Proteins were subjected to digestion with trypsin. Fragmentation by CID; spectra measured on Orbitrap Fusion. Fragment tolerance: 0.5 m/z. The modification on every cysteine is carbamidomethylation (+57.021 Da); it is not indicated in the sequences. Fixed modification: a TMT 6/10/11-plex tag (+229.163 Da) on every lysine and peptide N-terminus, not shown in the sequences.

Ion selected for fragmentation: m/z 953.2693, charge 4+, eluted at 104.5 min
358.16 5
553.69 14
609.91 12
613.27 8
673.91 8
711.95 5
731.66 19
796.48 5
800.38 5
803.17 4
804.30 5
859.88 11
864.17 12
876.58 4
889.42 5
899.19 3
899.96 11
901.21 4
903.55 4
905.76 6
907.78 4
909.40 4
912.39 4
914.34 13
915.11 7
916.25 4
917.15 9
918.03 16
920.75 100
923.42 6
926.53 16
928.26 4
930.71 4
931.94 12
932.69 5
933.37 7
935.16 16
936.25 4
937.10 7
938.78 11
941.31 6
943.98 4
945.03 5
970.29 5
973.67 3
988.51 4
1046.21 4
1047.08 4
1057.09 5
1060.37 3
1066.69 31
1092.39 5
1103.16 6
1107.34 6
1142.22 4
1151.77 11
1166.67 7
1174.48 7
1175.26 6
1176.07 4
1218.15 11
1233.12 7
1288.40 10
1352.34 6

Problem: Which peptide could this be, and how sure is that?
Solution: KIYQNIQDGSLDLNAAESGVQHKPSAPQGG
Conf.: near certain, 99%
Lower-ranked matches: none found

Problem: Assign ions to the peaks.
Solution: b(15)²⁺ = 1066.69 | b(8)²⁺ = 731.66 | b(5)²⁺ = 553.69 | b(6)²⁺ = 609.91 | b(11)²⁺ = 859.88 | b(26)³⁺ = 1151.77 | b(20)²⁺ = 1288.40 | y(7) = 613.27 | b(21)²⁺ = 1352.34 | y(20)²⁺ = 1103.16 | y(17)²⁺ = 932.69 | y(4) = 358.16 | b(4)-H2O = 973.67

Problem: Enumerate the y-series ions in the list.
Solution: y4, y7, y17 and y20.

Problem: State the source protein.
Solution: Ras-related protein Rab-14 (RAB14, P61106), residues 171 to 200.

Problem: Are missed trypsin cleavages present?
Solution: The peptide has 1, after K1.